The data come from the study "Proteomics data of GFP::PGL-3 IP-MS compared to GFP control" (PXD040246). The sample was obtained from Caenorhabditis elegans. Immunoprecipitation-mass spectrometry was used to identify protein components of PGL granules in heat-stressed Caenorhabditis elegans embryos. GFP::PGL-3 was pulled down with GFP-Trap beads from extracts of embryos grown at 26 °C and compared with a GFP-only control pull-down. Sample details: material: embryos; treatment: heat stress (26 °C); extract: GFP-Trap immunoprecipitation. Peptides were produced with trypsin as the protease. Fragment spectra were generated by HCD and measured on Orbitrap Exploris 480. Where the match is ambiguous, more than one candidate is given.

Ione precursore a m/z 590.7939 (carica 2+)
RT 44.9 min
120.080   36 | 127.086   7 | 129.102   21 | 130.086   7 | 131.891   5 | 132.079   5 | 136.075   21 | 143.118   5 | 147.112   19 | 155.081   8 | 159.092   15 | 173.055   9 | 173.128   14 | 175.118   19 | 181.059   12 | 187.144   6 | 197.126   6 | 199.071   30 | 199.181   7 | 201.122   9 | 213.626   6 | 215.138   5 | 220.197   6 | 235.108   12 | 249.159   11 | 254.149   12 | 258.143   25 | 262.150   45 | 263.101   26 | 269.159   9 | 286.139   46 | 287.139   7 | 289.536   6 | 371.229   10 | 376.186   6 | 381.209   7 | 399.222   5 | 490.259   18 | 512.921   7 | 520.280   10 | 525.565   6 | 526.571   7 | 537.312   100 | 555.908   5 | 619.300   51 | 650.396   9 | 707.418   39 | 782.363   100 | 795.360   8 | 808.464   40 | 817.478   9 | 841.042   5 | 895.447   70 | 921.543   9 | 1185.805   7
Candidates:
1. N(deam)GILYEIDSR	secure, 98%
Formula: C51H81N13O19; Theoretical neutral mass: 1179.5772 Da; Precursor error: -3.3 ppm; Share of listed intensity explained: 42%; Bond coverage: 7 of 9; From protein: Ubiquitin carboxyl-terminal hydrolase (ubh-1, Q9UAV3); Protein's organism: Caenorhabditis elegans; Measured neutral mass: 1179.573 Da
Fragment annotation:
m/z 136.08: imm Y
m/z 173.06: b2
m/z 175.12: y1
m/z 258.14: a3
m/z 262.15: y2
m/z 286.14: b3
m/z 371.23: a4
m/z 381.21: b4-H2O
m/z 399.22: b4
m/z 490.26: y4
m/z 619.30: y5
m/z 782.36: y6
m/z 895.45: y7